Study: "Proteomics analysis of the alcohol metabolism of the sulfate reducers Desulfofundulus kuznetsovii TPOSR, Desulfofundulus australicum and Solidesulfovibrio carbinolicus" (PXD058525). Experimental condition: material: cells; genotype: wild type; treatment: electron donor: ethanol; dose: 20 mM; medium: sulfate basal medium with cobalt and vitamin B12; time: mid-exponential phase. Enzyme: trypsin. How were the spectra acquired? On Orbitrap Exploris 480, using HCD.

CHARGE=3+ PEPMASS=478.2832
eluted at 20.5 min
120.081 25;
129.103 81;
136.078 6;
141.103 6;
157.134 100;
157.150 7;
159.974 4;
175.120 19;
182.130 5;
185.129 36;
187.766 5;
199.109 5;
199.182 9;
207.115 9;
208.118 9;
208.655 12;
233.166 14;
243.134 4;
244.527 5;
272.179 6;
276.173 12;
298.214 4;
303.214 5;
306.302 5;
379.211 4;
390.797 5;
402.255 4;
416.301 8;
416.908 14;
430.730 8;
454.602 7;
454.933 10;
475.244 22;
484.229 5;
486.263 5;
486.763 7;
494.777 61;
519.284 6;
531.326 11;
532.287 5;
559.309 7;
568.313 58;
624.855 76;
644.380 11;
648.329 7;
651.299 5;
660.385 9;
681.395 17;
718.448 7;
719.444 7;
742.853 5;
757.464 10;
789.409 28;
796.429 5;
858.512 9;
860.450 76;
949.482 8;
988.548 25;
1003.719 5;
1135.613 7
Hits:
1. ALLFKAEEDLKR (0.90)
PTMs: none; Formula: C65H109N17O19; Monoisotopic mass: 1431.8086 Da; Error: +13.4 ppm; Intensity explained: 66%; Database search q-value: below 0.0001; Observed mass: 1431.828 Da
What each peak is: 157.134 is a2 | 860.450 is y7 | 624.855 is y10++ | 494.777 is y8++ | 568.313 is y9++ | 185.129 is b2 | 789.409 is y6 | 120.081 is Imm-F | 988.548 is y8 | 175.120 is y1 | 681.395 is y11++ | 416.908 is y10+++ | 276.173 is internal FK | 208.655 is y3++ | 531.326 is y4 | 454.933 is y11+++ 13C | 430.730 is y7++ | 416.301 is y3 | 454.602 is y11+++ | 559.309 is y9-H2O++ | 1135.613 is y9 | 303.214 is y2 | 486.263 is y8-NH3++ | 298.214 is b3 | 379.211 is y9+++